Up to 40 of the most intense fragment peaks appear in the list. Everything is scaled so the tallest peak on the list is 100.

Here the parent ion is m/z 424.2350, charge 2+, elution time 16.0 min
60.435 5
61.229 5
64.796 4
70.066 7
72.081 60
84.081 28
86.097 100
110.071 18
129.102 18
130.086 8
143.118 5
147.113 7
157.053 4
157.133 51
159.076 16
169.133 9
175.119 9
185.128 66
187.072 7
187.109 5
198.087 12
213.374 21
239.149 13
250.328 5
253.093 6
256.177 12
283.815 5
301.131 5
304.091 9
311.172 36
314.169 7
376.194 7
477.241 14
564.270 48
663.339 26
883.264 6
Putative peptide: LAVSTSNR
How sure: 99%
Mods: none | Molecular formula: C34H62N12O13 | Precursor mass error: -0.6 ppm | Measured neutral mass: 846.455 Da | Residues whose order the peaks leave open: L1-A2, S6-N7
Fragment matches:
imm(L/I)	86.097
b2+	185.128
imm(V)	72.081
a2+	157.133
y5+	564.270
y6+	663.339
y4+	477.241
y1+	175.119
y3+	376.194
int(VS)	187.109

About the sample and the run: Source organism: Maribacter sp. MAR_2009_72. Experimental condition: strain: MAR_2009_72 (DSM 29384); material: cells; medium: HaHa_100V with 0.3 g/L casamino acids; treatment: galactose; dose: 2 g/L; time: harvest at OD600 0.25. Enzymatic digestion was performed using trypsin. Spectra from Q Exactive HF, fragmentation method HCD.